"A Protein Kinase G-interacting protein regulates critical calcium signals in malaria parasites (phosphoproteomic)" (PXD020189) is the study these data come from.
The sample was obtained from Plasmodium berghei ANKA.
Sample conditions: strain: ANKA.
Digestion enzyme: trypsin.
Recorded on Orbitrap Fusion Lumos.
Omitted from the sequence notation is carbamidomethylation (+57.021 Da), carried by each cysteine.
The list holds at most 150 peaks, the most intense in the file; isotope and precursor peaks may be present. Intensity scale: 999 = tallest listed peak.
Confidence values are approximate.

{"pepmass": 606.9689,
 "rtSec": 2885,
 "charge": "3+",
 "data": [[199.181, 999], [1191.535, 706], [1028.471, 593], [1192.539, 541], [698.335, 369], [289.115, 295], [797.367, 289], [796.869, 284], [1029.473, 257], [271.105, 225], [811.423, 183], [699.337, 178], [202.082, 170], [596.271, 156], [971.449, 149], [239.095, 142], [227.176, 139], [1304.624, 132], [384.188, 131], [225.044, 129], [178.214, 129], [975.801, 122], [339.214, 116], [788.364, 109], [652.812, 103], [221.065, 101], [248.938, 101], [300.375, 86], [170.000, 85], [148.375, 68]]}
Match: LISNSIYGCLGNTHNR
Match probability: 0.90
Mods: only the fixed ones; Chemical formula: C76H123N25O25S; Monoisotopic mass: 1817.8843 Da; Precursor error: +0.3 ppm; Cleavages seen: 7 of 15; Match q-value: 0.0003; Measured neutral mass: 1817.885 Da
Ion assignments: 199.181 = a2; 202.082 = int SN; 227.176 = b2; 271.105 = int SNS-H2O; 289.115 = int SNS; 596.271 = y10++; 652.812 = y11++; 698.335 = y6; 699.337 = y6 13C; 796.869 = y14++; 797.367 = y14++ 13C; 811.423 = y7; 971.449 = y8; 1028.471 = y9; 1029.473 = y9 13C; 1191.535 = y10; 1192.539 = y10 13C; 1304.624 = y11